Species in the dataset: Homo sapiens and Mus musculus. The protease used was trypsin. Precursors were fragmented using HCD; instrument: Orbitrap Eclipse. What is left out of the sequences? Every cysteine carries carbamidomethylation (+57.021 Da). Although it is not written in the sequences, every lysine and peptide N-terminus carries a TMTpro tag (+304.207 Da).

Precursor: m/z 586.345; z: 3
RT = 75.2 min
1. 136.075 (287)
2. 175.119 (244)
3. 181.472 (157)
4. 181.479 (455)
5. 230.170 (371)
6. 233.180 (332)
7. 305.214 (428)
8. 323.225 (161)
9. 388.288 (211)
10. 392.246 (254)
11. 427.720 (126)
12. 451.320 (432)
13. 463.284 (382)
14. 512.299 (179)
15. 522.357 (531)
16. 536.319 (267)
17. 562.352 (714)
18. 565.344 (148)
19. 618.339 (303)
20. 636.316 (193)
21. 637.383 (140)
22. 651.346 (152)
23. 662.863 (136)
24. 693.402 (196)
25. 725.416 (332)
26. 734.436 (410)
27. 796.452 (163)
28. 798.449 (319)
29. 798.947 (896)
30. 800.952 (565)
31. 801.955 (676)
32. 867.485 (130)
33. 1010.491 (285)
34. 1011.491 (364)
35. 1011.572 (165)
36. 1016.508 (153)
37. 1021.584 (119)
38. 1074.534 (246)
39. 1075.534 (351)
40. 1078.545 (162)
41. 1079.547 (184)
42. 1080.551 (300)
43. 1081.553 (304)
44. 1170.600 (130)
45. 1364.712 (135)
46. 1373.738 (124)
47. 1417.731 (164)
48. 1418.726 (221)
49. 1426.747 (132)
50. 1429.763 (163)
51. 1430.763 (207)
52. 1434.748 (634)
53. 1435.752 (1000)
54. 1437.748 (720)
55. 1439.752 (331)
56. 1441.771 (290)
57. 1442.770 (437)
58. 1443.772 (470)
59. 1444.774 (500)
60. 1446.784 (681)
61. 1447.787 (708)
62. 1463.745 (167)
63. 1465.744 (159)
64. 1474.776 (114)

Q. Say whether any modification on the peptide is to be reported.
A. No, nothing to report.

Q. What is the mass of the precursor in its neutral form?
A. 1756.013 Da; that is (m/z − 1.00728) times 3.

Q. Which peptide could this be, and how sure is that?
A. {"SAVYAARPDAK": "very high"}

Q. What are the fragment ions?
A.
- imm Y, 136.075
- intact tag, 305.214
- b1, 392.246
- y1, 451.320
- b2, 463.284
- b7++, 512.299
- y2, 522.357
- b3, 562.352
- b9++, 618.339
- y3, 637.383
- b4, 725.416
- y4, 734.436
- b5, 796.452
- b6, 867.485

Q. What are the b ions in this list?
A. b1, b2, b3, b4, b5, b6, b7 and b9.

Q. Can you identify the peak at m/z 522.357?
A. The ion at m/z 522.357 is y2, corresponding to the last 2 residues (AK), charge 1+.

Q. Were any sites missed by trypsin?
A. None.